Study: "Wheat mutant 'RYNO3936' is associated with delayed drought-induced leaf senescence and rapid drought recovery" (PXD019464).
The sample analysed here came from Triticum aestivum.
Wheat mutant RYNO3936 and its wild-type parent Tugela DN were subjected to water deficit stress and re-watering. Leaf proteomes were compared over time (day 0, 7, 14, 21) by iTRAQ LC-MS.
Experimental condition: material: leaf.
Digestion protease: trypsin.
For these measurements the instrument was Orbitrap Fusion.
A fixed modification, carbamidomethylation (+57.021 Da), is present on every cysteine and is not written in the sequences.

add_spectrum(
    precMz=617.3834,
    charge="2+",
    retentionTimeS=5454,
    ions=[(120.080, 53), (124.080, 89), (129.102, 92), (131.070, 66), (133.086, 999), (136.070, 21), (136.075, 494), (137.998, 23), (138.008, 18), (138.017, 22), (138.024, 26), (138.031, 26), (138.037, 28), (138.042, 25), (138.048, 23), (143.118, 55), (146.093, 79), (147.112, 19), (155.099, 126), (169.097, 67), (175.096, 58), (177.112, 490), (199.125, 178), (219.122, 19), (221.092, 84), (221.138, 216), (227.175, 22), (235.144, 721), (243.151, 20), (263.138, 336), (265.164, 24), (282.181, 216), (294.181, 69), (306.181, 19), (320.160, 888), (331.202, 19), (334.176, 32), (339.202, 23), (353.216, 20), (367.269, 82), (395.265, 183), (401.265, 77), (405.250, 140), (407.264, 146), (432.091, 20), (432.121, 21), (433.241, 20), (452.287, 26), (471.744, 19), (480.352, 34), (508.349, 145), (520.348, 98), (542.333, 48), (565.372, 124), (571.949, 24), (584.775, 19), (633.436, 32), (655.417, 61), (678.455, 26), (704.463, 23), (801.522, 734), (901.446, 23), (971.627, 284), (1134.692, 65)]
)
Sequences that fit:
- VYGLPALILFK 0.99
Mods: none
Matched intensity: 62%
Fragment annotation:
y(1)	147.112
y(2)	294.181
y(3)	407.264
y(4)	520.348
y(5)	633.436
y(6)	704.463
y(7)	801.522
y(7)++	401.265
y(9)	971.627
y(10)	1134.692
b(2)	263.138
b(3)	320.160
b(4)	433.241
y(1)-H2O	129.102
a(2)	235.144
a(4)	405.250
PA internal	169.097
YG internal	221.092
LI internal	227.175
LPA internal	282.181
YGL internal	334.176
GLPA internal	339.202
LPAL internal	395.265
PALIL internal	508.349
PALILF internal	655.417
F immonium	120.080
Y immonium	136.075